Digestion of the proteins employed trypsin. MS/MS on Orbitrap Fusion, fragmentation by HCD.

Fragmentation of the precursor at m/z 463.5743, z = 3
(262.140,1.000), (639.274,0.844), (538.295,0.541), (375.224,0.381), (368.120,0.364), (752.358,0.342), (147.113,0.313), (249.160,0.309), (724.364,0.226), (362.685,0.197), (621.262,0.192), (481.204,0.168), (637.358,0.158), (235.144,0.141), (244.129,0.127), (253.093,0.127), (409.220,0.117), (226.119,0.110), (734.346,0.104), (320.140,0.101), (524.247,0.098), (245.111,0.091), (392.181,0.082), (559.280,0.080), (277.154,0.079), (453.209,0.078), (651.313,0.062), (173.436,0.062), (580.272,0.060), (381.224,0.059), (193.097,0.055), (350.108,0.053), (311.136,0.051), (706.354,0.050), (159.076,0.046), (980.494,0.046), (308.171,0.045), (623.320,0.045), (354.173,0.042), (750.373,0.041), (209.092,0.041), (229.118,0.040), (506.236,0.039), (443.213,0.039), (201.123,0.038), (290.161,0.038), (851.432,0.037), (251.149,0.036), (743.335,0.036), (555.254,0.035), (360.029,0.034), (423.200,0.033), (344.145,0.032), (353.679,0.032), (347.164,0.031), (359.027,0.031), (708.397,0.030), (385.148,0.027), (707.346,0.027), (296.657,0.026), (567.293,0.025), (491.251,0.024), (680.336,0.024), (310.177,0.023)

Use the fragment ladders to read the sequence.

The precursor ion at m/z 463.5743 carries charge 3+, so its neutral mass is 1387.701 Da.

Series: y; read from: C-terminus; start: water plus a proton (19.018):
y1 147.113: +128.095 = K
y2 262.140: +115.027 = D
y3 375.224: +113.084 = L/I
y5 637.358: +262.134 = tentatively V + Y, order unknown
y? 980.494: +343.136 = a gap of unknown composition
Step from the last y ion to MH+: 408.21 = a gap of unknown composition

b series read N-terminus first; origin at a proton (1.007):
b2 159.076: +158.069 = tentatively A + S, or G + T, order unknown
b4 409.220: +250.144 = tentatively H + L/I, order unknown
b5 524.247: +115.027 = D
b6 639.274: +115.027 = D
b7 752.358: +113.084 = L/I
b8 851.432: +99.074 = V

From b 851.432, y 375.224 and the neutral mass: 163.06 = Y

Result: [158.069][250.144]DDLVYLDK, incomplete where a mass is shown. L stands for leucine or isoleucine, which have the same mass.

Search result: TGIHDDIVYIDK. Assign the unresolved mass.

158.069 = TG (calculated 158.069)
250.144 = IH (calculated 250.143)
Its calculated mass is 1387.698 Da, and the precursor gives 1387.701.

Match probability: 0.99
Assigned peaks:
y1+	147.113
b2+	159.076
internal-DI-CO	201.123
internal-DI	229.118
y2-H2O+	244.129
y2-NH3+	245.111
internal-YI-CO	249.160
internal-IH	251.149
internal-HD	253.093
y2+	262.140
internal-YI	277.154
internal-GIH	308.171
y5-H2O++	310.177
b6-H2O++	311.136
b6++	320.140
internal-DDI	344.145
internal-HDD	368.120
y3+	375.224
a4+	381.224
internal-YID	392.181
b4+	409.220
internal-GIHD	423.200
internal-DDIV	443.213
internal-IHDD	481.204
internal-DIVY	491.251
b5-H2O+	506.236
b5+	524.247
y9++	559.280
b6-H2O+	621.262
y5+	637.358
b6+	639.274
a7+	724.364
b7-H2O+	734.346
b7+	752.358
b8+	851.432
y8+	980.494